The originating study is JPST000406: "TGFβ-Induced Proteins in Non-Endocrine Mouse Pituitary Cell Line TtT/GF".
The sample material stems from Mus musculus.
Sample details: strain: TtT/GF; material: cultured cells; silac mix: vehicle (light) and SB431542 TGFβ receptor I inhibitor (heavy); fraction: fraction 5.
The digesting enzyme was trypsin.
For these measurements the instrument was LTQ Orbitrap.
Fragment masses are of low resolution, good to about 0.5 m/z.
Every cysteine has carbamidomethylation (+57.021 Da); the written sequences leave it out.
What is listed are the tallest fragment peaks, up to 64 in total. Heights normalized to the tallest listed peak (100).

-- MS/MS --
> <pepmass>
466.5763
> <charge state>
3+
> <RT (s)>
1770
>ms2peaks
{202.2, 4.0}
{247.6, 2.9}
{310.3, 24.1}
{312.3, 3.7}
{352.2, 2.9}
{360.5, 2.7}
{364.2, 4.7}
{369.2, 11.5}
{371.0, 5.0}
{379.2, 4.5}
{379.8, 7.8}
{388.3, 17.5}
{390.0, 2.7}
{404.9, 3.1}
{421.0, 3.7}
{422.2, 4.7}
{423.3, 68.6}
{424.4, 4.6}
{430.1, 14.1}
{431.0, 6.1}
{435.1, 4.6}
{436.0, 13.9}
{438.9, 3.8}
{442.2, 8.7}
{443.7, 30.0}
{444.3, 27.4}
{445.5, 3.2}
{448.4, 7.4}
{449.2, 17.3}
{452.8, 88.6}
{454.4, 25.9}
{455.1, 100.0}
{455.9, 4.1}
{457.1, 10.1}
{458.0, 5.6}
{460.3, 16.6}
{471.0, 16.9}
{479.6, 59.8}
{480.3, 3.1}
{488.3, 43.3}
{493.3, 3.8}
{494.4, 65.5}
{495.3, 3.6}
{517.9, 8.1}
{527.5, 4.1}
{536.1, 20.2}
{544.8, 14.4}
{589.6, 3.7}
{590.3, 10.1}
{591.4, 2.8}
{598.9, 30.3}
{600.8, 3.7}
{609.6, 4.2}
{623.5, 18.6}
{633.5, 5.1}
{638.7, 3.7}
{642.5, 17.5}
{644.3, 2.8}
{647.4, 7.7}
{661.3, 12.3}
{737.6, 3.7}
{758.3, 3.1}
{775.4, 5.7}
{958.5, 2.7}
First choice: NSR[Label:13C(6)]PEANEALER[Label:13C(6)] 99%
Molecular formula: C43[13C]12H92N20O22 | Theoretical neutral mass: 1396.7098 Da | Cleavages seen: 9 of 11 | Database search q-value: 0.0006 | From protein: Chloride intracellular channel protein 4 (Clic4, Q9QYB1) | Location: 131-142 | Species: Mus musculus | Precursor neutral mass: 1396.707 Da
Fragment assignments:
b2: 202.2
y2: 310.3
b3: 364.2
y6(2+): 369.2
b7(2+): 388.3
y7(2+): 404.9
y3: 423.3
y3 isotope: 424.4
b8-H2O(2+): 443.7
b8(2+): 452.8
b9(2+): 488.3
y4: 494.4
y4 isotope: 495.3
y9(2+): 517.9
b10-H2O(2+): 536.1
b10(2+): 544.8
b5: 590.3
b5 isotope: 591.4
y10(2+): 598.9
y5: 623.5
y11(2+): 642.5
b6-NH3: 644.3
b6: 661.3
y6: 737.6
b7: 775.4
b9-NH3: 958.5